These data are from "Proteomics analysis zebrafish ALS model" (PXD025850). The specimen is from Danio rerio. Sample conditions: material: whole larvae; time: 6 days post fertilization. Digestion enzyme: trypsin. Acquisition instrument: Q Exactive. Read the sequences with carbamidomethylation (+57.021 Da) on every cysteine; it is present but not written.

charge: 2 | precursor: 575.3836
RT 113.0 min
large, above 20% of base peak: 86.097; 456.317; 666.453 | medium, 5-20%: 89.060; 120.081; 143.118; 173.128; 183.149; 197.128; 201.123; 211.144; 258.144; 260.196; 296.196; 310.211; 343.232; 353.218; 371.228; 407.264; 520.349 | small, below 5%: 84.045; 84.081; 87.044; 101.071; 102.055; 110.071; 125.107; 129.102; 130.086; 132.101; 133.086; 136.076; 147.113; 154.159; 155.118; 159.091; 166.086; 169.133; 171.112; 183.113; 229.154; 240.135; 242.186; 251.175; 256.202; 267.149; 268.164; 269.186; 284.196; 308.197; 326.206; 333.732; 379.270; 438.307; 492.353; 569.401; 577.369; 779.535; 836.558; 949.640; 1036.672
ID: LSLGIPLPVLK
Certainty: 0.99
Alternative assignments: n/a
Modifications: none | Chemical formula: C56H100N12O13 | Mass error: -0.6 ppm | Intensity explained: 83% | Cleavages seen: 9 of 10 | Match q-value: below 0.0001
Peak identities:
| m/z | ion |
|---|---|
| 84.081 | K-NH3 immonium |
| 86.097 | L/I immonium |
| 129.102 | y1-H2O |
| 130.086 | y1-NH3 |
| 143.118 | LG-CO internal |
| 147.113 | y1 |
| 169.133 | PV-CO internal |
| 171.112 | LG internal |
| 173.128 | a2 |
| 183.113 | b2-H2O |
| 183.149 | IP-CO internal |
| 197.128 | PV internal |
| 201.123 | b2 |
| 211.144 | IP internal |
| 240.135 | SLG-H2O internal |
| 242.186 | y2-H2O |
| 258.144 | SLG internal |
| 260.196 | y2 |
| 268.164 | GIP internal |
| 284.196 | LGI internal |
| 296.196 | b3-H2O |
| 308.197 | PLP internal |
| 310.211 | LPV internal |
| 333.732 | y6++ |
| 343.232 | a4 |
| 353.218 | b4-H2O |
| 371.228 | b4 |
| 407.264 | PLPV internal |
| 438.307 | y4-H2O |
| 456.317 | y4 |
| 520.349 | PLPVL internal |
| 569.401 | y5 |
| 666.453 | y6 |
| 779.535 | y7 |
| 836.558 | y8 |
| 949.640 | y9 |
| 1036.672 | y10 |